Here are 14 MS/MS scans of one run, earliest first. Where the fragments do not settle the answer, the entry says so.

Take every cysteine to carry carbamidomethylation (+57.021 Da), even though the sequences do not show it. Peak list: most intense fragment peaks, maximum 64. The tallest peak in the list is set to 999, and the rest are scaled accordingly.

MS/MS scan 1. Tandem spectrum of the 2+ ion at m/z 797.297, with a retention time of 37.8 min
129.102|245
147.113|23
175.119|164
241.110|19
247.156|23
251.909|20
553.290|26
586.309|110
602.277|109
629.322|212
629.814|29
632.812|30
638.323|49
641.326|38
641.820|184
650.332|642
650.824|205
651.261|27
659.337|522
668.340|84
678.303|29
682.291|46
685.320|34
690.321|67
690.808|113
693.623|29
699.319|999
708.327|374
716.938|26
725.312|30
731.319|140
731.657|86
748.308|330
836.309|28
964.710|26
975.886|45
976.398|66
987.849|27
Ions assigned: none
Best hit: unidentified

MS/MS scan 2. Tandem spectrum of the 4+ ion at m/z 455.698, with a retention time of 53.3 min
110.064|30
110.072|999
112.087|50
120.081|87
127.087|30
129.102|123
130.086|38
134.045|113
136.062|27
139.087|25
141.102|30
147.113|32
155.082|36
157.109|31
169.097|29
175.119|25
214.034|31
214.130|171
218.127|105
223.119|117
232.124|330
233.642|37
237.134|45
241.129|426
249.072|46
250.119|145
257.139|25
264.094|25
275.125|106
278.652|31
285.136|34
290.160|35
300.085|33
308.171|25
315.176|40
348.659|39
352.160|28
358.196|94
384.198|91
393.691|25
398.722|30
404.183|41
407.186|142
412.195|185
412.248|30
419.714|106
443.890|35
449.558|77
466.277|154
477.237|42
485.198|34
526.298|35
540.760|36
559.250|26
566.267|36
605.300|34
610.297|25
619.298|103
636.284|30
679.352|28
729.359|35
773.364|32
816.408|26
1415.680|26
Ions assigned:
134.045: y1 +D
249.072: y2 +D
485.198: y4 +HV
214.130: b2 +RG
412.195: b4-H3PO4
566.267: b6-H3PO4
679.352: b7-H3PO4
816.408: b8-H3PO4
477.237: b9-H3PO4^2
619.298: b11-H3PO4^2
315.176: a3
308.171: internal-GLH
352.160: internal-HVD
559.250: internal-HHFH
110.072: imm(H)
112.087: imm(R-NH3)
120.081: imm(F)
Best hit: RGES[Phospho]PGLHHFHHVDD 0.99
Order not shown by the fragments: R1-G2, E3-H11, H12-V13

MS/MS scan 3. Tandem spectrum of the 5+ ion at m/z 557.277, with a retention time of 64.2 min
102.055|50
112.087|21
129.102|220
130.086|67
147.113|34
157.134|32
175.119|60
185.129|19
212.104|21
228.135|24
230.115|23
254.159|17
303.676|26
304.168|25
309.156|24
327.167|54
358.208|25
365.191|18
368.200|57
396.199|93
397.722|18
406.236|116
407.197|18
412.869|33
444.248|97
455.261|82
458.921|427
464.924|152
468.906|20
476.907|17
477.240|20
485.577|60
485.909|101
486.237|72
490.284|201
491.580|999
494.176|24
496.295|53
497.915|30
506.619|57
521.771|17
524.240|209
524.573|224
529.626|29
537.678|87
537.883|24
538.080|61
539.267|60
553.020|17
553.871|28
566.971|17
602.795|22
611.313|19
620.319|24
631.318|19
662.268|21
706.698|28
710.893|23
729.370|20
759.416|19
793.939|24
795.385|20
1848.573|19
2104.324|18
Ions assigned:
147.113: y1 +K
358.208: y3 +PN
455.261: y4 +P
228.135: y4^2
710.893: y12^2
759.416: y13^2 +P
506.619: y13^3
254.159: b2 +RP
368.200: b3 +N
496.295: b4 +K
129.102: y1-H2O
130.086: y1-NH3
793.939: y14-H3PO4^2
303.676: b5-H2O^2
304.168: b5-NH3^2
537.678: prec-H3PO4^5
553.871: prec-NH3^5
102.055: imm(E)
112.087: imm(R-NH3)
537.883: prec-H3PO4^5 iso1
538.080: prec-H3PO4^5 iso2
Best hit: RPNKQEESES[Phospho]PVERPLKENPPNK 0.85; alternatively other 0.15
Order not shown by the fragments: R1-P2, Q5-S10, V12-N19, P21-N22

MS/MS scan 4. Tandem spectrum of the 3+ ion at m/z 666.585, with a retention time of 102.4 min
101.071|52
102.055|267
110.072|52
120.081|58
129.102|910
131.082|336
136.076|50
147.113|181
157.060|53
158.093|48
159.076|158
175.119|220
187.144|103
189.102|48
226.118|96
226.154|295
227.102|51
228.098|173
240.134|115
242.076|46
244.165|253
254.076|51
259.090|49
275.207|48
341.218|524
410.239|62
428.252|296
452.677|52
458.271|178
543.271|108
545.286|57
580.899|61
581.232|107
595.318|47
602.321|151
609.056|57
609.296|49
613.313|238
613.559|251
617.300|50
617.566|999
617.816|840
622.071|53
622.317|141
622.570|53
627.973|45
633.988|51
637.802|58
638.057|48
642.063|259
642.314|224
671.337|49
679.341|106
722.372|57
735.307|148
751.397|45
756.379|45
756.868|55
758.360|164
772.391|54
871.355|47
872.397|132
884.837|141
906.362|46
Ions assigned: none
Best hit: unassigned

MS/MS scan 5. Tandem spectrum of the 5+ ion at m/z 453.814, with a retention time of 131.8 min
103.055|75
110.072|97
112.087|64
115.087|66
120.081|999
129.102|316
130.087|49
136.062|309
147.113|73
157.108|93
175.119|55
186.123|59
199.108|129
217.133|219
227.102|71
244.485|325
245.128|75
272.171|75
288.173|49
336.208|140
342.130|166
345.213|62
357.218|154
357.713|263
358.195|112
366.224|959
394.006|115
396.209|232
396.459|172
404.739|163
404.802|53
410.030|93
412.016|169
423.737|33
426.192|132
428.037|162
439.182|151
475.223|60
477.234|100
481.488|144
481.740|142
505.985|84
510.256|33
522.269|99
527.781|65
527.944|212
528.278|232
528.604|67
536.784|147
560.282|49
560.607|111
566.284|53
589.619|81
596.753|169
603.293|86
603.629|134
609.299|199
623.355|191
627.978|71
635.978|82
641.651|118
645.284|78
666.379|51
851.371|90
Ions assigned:
175.119: y1 +R
272.171: y2 +P
366.224: y5^2 +FRR
244.485: y5^3
423.737: y6^2 +D
536.784: y8^2 +PE
358.195: y8^3
560.607: y12^3
245.128: b2 +FP
157.108: y1-H2O
357.713: y5-NH3^2
527.781: y8-H2O^2
217.133: a2
342.130: internal-PED
439.182: internal-PPED
110.072: imm(H)
112.087: imm(R-NH3)
120.081: imm(F)
Best hit: FPPEDFRHS[Phospho]PEDFRRPR 0.90
Order not shown by the fragments: F1-P2, P3-D5, F6-S9, P10-E11, F13-R15

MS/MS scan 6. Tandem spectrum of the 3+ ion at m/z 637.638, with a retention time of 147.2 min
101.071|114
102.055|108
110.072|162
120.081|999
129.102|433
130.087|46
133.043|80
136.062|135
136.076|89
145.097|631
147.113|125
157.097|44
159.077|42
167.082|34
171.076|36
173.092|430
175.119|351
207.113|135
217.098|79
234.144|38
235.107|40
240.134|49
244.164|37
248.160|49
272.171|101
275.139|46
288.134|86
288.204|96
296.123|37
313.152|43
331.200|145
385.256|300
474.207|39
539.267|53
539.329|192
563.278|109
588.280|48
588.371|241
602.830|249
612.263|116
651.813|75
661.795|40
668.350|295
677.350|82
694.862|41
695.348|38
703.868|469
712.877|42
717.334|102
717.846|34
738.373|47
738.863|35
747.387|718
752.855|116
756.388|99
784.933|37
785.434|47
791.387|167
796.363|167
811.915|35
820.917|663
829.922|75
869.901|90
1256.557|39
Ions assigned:
175.119: y1 +R
288.204: y2 +L
385.256: y3 +P
717.334: y12^2
752.855: y13^2 +A
796.363: y14^2 +S
869.901: y15^2 +F
173.092: b2 +TA
651.813: b12^2
602.830: y11-H3PO4^2
668.350: y12-H3PO4^2
703.868: y13-H3PO4^2
747.387: y14-H3PO4^2
820.917: y15-H3PO4^2
145.097: a2
159.077: internal-SA
207.113: internal-FS-CO
217.098: internal-FS-H2O
235.107: internal-FS
101.071: imm(Q)
120.081: imm(F)
Best hit: TAFSAMTQNPRPGS[Phospho]PLR 0.85; alternatively TAFSAMT[Phospho]QNPRPGSPLR 0.15
Order not shown by the fragments: T1-A2, M6-P12, G13-S14

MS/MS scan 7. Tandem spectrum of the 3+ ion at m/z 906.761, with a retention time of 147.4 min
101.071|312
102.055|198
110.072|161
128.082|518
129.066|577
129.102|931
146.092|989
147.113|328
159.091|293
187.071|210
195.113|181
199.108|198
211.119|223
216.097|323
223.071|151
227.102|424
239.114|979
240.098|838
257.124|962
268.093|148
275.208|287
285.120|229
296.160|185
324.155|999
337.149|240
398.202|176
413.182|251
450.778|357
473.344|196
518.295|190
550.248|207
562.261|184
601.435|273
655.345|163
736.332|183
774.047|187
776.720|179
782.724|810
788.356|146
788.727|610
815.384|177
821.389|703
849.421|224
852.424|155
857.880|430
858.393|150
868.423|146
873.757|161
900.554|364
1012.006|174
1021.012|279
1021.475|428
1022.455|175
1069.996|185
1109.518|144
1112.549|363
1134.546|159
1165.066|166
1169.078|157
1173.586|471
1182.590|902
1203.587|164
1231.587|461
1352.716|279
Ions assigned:
147.113: y1 +K
275.208: y2 +K
473.344: y4 +VV
601.435: y5 +K
900.554: y8 +PSD
450.778: y8^2
1021.475: y18^2
1069.996: y19^2 +P
1231.587: y22^2 +PPE
821.389: y22^3
257.124: b2 +QQ
129.102: y1-H2O
1021.012: y19-H3PO4^2
1182.590: y22-H3PO4^2
239.114: b2-H2O
240.098: b2-NH3
337.149: b3-NH3
562.261: b5-H2O
788.356: b7-H2O
101.071: a1
324.155: internal-PPE
413.182: internal-PEW
550.248: internal-PPEPE
736.332: internal-PPEPEW
102.055: imm(E)
159.091: imm(W)
Best hit: QQPPEPEWIGDGESTS[Phospho]PSDKVVKK 0.55; alternatively QQPPEPEWIGDGES[Phospho]TSPSDKVVKK 0.25; alternatively QQPPEPEWIGDGEST[Phospho]SPSDKVVKK 0.10

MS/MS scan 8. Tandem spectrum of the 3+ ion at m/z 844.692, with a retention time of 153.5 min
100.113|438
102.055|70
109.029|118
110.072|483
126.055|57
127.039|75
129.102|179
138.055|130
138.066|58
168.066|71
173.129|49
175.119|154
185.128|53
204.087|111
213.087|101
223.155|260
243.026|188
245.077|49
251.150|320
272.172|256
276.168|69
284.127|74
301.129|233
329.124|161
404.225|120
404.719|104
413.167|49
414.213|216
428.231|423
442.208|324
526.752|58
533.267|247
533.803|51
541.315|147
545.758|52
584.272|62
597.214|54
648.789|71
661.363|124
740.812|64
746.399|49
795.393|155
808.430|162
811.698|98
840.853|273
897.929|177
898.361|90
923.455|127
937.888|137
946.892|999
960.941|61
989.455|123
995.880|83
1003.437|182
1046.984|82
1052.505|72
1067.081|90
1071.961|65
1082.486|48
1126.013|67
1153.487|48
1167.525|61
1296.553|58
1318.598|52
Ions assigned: none
Best hit: no peptide assigned

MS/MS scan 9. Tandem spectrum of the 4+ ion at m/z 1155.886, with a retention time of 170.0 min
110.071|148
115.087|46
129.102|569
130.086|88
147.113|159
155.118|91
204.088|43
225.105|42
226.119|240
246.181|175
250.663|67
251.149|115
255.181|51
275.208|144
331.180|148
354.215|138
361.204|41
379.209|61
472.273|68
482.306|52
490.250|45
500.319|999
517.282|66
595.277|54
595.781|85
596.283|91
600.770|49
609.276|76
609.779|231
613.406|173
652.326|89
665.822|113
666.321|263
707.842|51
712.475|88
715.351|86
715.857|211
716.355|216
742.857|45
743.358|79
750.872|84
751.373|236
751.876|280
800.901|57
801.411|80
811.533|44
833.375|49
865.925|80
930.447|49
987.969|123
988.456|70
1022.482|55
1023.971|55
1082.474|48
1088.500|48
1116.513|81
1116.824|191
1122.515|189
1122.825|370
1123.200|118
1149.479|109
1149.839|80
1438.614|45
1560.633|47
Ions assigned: none
Best hit: no peptide assigned

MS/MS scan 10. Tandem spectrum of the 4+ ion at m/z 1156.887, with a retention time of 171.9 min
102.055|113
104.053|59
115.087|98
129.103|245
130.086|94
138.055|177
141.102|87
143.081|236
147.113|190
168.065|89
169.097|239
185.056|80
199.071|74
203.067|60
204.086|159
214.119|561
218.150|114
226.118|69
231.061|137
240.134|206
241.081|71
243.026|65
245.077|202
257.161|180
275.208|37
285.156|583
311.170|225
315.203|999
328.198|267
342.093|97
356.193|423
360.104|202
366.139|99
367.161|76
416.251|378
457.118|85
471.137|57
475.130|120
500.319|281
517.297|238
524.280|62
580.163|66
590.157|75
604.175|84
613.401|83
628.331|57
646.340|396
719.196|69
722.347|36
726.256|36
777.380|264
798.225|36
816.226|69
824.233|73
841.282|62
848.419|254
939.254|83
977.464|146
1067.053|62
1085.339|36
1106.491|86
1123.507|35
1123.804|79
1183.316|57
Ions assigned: none
Best hit: unassigned

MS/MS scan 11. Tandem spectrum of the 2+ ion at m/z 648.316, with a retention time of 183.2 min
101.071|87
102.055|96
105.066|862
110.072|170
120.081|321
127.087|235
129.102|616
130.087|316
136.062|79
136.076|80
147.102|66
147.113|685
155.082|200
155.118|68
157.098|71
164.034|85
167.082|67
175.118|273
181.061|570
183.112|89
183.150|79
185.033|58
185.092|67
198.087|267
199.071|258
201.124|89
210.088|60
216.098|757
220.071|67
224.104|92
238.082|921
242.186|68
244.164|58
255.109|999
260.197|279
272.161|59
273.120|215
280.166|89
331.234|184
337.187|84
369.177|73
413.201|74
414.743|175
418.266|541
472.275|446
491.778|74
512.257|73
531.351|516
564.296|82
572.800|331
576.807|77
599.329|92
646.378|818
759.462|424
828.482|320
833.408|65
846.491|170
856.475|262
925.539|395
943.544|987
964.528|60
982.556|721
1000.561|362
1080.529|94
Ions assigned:
147.113: y1 +K
260.197: y2 +L
331.234: y3 +A
418.266: y4 +S
531.351: y5 +L
646.378: y6 +D
759.462: y7 +L
512.257: y9^2 +PS[Phospho]
1080.529: y10 +G
216.098: b2 +SQ
273.120: b3 +G
129.102: y1-H2O
130.087: y1-NH3
242.186: y2-H2O
828.482: y8-H3PO4
414.743: y8-H3PO4^2
925.539: y9-H3PO4
982.556: y10-H3PO4
491.778: y10-H3PO4^2
198.087: b2-H2O
199.071: b2-NH3
255.109: b3-H2O
599.329: prec-H3PO4^2
127.087: internal-GP-CO
155.082: internal-GP
183.112: internal-LS-H2O
201.124: internal-LS
272.161: internal-LSA
101.071: imm(Q)
Best hit: SQGPS[Phospho]LDLSALK 0.80; alternatively S[Phospho]QGPSLDLSALK 0.20

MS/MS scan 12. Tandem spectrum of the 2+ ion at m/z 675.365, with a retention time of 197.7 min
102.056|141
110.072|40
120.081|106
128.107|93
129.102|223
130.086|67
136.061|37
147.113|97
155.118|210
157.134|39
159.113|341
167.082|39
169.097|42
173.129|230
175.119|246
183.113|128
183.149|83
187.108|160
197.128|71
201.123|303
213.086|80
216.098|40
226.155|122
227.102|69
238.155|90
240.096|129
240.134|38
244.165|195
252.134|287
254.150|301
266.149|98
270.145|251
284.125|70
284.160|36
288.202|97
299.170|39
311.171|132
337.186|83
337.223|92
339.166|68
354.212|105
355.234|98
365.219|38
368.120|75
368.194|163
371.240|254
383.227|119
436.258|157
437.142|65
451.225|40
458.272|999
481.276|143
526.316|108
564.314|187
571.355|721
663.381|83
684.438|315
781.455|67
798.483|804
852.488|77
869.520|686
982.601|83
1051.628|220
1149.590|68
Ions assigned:
175.119: y1 +R
371.240: y3 +PV
458.272: y4 +S
571.355: y5 +I
684.438: y6 +L
798.483: y7 +N
869.520: y8 +A
982.601: y9 +L
1149.590: y10 +S[Phospho]
201.123: b2 +VT
368.120: b3 +S[Phospho]
354.212: y3-NH3
781.455: y7-NH3
852.488: y8-NH3
1051.628: y10-H3PO4
526.316: y10-H3PO4^2
183.113: b2-H2O
270.145: b3-H3PO4
383.227: b4-H3PO4
173.129: a2
197.128: internal-PV
266.149: internal-SPV-H2O
284.160: internal-SPV
299.170: internal-LAN
Best hit: VTS[Phospho]LANLISPVR 0.99
Order not shown by the fragments: V1-T2, P10-V11

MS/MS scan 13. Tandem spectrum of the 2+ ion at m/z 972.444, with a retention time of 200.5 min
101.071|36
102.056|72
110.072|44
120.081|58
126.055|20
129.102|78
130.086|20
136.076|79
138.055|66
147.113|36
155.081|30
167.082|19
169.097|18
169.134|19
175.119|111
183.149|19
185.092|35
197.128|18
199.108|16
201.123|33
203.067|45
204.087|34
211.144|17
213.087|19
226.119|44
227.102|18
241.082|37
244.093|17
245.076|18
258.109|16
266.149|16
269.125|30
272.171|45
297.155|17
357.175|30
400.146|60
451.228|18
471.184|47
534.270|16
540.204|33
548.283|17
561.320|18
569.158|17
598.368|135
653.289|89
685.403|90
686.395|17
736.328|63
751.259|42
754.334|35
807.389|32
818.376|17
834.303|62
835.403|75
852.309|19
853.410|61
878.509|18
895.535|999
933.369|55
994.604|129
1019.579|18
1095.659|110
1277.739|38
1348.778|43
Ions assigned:
175.119: y1 +R
598.368: y5
685.403: y6 +S
895.535: y8 +PL
994.604: y9 +V
1095.659: y10 +T
203.067: b2 +SD
569.158: b5 +S[Phospho]QA
878.509: y8-NH3
400.146: b4-H3PO4
471.184: b5-H3PO4
751.259: b7-H3PO4
852.309: b8-H3PO4
167.082: internal-SP-H2O
169.134: internal-VP-CO
183.149: internal-PL-CO
185.092: internal-SP
197.128: internal-VP
201.123: internal-TV
211.144: internal-PL
226.119: internal-PQ
101.071: imm(Q)
Best hit: SDS[Phospho]QAS[Phospho]LTVPLSPQVVR 0.85; alternatively S[Phospho]DSQAS[Phospho]LTVPLSPQVVR 0.10
Order not shown by the fragments: S1-D2, S3-A5, S6-L7, P10-L11, P13-V16

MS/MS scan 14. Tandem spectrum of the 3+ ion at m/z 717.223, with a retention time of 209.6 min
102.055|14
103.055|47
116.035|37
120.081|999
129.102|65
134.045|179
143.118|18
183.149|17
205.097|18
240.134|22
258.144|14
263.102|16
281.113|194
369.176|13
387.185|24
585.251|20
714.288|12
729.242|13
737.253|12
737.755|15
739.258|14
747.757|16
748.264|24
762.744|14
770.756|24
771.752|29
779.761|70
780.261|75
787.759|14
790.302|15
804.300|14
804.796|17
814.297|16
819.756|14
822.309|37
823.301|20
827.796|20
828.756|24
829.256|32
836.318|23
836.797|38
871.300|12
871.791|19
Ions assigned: none
Best hit: unidentified

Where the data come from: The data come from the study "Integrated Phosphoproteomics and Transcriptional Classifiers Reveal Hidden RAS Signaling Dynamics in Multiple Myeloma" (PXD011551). The sample under study is from Homo sapiens. Sample conditions: health: multiple myeloma; strain: AMO-1; extract: phosphopeptide enrichment (Fe3+-IMAC). Protease: trypsin. The instrument in this experiment was Q Exactive Plus; ions were fragmented by HCD.